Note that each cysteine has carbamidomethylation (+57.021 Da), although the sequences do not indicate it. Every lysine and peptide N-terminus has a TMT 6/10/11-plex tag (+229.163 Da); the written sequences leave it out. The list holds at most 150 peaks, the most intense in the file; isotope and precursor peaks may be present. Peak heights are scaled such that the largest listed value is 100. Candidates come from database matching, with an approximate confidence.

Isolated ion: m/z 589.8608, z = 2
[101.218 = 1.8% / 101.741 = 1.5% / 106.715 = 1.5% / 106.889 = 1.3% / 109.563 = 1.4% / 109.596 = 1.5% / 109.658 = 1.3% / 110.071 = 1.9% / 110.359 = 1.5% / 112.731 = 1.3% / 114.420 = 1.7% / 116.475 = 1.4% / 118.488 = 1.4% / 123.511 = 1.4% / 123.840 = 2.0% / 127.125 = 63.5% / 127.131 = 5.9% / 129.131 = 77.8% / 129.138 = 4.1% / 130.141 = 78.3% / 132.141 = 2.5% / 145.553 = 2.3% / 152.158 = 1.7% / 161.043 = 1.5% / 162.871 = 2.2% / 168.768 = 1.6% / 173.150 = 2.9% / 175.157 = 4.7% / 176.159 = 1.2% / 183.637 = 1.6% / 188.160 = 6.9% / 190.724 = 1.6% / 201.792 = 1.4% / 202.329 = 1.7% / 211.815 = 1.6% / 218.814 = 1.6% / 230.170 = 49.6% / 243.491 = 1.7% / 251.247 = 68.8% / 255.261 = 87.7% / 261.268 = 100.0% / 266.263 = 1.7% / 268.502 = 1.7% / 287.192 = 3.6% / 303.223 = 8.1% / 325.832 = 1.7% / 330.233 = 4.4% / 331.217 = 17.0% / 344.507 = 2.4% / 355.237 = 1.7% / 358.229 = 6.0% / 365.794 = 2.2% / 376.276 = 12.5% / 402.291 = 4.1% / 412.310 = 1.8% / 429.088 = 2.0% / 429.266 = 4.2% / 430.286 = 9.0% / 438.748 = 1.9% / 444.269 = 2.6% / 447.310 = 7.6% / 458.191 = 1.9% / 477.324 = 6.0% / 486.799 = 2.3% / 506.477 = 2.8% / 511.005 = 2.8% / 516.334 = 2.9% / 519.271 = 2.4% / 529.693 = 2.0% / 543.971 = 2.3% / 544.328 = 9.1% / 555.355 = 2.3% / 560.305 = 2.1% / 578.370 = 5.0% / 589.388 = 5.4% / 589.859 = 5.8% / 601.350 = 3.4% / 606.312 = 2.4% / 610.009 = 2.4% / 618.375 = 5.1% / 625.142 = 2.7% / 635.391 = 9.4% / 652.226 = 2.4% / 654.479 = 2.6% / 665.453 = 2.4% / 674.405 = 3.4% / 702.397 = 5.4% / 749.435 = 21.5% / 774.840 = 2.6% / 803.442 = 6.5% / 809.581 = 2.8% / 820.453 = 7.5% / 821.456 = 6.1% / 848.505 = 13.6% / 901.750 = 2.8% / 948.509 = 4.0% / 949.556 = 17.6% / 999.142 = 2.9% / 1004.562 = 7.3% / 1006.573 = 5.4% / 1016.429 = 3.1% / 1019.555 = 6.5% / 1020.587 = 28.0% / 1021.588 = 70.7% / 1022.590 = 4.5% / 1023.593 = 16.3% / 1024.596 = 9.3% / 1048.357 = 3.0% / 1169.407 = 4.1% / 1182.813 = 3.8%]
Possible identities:
* TVNGTTK (0.99)
Modifications: only the fixed ones | Calculated monoisotopic mass: 1177.7072 Da | Mass error: -0.2 ppm | Intensity explained: 41% | Bond coverage: 6 of 6 | Protein's organism: Mytilus galloprovincialis | Precursor neutral mass: 1177.707 Da
Assignments: 127.125 -> reporter, 127.131 -> reporter, 129.131 -> reporter, 129.138 -> reporter, 130.141 -> reporter, 230.170 -> tag ion, 303.223 -> a1+, 331.217 -> b1+, 376.276 -> y1+, 402.291 -> a2+, 430.286 -> b2+, 477.324 -> y2+, 516.334 -> a3+, 544.328 -> b3+, 578.370 -> y3+, 589.859 -> precursor++, 601.350 -> b4+, 635.391 -> y4+, 674.405 -> a5+, 702.397 -> b5+, 749.435 -> y5+, 803.442 -> b6+, 848.505 -> y6+

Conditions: Taxon: Mytilus galloprovincialis. Sample details: run type: fraction series; material: gills; mixed conditions: control, solvent control (acetone) and TDCPP 10 µg/L at 7 and 28 days; extract: high pH reversed-phase peptide fraction; fraction: fraction 5. Digest: trypsin. The mass spectrometer was LTQ Orbitrap Elite.